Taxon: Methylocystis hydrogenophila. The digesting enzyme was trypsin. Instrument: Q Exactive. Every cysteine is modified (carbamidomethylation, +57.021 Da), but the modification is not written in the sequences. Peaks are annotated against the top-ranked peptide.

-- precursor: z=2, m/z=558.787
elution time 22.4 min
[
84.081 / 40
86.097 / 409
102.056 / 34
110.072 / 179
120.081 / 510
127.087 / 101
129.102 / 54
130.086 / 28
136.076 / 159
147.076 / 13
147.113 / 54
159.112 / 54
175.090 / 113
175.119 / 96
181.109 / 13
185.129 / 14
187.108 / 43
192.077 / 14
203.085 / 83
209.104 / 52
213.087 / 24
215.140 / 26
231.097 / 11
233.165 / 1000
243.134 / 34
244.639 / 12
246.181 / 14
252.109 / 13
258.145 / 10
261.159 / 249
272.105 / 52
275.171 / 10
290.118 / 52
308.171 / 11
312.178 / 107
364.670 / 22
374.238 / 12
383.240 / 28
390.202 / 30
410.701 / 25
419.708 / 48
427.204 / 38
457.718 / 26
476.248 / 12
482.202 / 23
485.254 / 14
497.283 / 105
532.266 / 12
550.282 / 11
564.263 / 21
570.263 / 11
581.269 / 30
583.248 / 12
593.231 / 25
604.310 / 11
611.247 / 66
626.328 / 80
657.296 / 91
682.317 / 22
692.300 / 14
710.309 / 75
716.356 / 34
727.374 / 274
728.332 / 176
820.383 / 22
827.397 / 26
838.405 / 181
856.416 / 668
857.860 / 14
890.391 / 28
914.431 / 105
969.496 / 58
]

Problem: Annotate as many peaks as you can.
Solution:
ion	m/z
y1	147.113
y2	246.181
y3	383.240
y5	497.283
y6	626.328
y7	727.374
y8	856.416
y9	969.496
y9²⁺	485.254
b2	261.159
b3	390.202
y1-H2O	129.102
y1-NH3	130.086
y8-H2O	838.405
y8-H2O²⁺	419.708
y9-H2O²⁺	476.248
a2	233.165
int ET-H2O	213.087
int IE-CO	215.140
int ET	231.097
int IE	243.134
int GGH	252.109
immonium K-NH3	84.081
immonium L/I	86.097
immonium E	102.056
immonium H	110.072
immonium F	120.081

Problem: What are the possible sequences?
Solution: FIETEGGHVK
Match confidence: 0.99

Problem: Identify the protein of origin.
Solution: Uncharacterized protein (EHO51_01660, A0A3G8M0W8, Methylocystis rosea), residues 32 to 41; the same sequence is also encoded elsewhere (other genes: 1).

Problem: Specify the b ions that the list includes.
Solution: b2 and b3.

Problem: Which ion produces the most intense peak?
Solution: The signal at m/z 233.165 is annotated a2: the first 2 residues (FI), charge 1+, minus CO.

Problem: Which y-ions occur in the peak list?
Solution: y1, y2, y3, y5, y6, y7, y8 and y9.